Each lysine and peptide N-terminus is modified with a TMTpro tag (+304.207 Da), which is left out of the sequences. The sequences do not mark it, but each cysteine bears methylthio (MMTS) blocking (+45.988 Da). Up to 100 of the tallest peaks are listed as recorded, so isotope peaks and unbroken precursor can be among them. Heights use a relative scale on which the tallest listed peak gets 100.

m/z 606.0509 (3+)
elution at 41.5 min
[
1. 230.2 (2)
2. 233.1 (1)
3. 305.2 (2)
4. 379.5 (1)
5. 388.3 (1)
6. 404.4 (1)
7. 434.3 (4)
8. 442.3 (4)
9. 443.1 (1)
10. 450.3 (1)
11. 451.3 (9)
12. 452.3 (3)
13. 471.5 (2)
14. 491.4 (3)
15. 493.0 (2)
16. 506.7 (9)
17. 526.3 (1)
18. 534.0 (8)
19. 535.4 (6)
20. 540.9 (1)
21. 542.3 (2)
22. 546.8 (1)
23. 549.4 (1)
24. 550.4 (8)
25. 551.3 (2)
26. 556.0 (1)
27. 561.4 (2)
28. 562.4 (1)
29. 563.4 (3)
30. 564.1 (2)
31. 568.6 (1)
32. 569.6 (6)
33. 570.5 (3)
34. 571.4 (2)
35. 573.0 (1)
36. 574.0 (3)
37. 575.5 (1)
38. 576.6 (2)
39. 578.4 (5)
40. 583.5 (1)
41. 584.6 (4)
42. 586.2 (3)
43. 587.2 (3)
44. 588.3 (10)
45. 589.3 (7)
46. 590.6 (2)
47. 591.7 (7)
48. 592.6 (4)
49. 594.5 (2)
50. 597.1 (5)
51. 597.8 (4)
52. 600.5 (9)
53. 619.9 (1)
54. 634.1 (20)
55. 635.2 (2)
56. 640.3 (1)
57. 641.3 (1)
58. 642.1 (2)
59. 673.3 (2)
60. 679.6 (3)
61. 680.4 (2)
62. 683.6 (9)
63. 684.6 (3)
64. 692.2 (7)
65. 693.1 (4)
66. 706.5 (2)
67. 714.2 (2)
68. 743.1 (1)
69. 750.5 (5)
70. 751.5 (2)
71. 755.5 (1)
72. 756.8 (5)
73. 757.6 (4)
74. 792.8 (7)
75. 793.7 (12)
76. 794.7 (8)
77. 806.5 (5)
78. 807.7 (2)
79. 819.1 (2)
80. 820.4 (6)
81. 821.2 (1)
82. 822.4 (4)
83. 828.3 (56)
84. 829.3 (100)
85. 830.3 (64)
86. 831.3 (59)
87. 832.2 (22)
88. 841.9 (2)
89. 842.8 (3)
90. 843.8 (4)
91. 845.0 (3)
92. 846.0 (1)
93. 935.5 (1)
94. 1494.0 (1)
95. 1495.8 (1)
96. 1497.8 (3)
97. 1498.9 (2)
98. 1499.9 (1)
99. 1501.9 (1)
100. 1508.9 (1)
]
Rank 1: ETVKAEVK
Conf.: 0.90
Close rivals: nothing close
Mods: only the fixed ones
Bonds covered: 6 of 7
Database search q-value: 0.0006
Source protein: Protein 4.1 (EPB41, P11171)
Protein positions: 590-597
Taxon: Homo sapiens
Ions assigned: {"451.3": "y(1)+", "452.3": "y(1)+ iso1", "534.0": "b(4)++", "535.4": "b(2)+", "550.4": "y(2)+", "551.3": "y(2)+ iso1", "569.6": "b(5)++", "600.5": "precursor-H2O+++", "634.1": "b(6)++", "679.6": "y(3)+", "683.6": "b(7)++", "692.2": "y(7)++", "750.5": "y(4)+", "751.5": "y(4)+ iso1"}

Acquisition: The sample derives from Homo sapiens. Conditions of this sample: strain: neuroblastoma cell line expressing inducible ALK-BirA*; material: cells; extract: streptavidin pull-down of biotinylated proteins. Digestion enzyme: trypsin. The peptide ions were fragmented by CID; the mass spectrometer was Orbitrap Fusion Lumos. Low-resolution MS/MS; allow 0.5 m/z on fragment masses.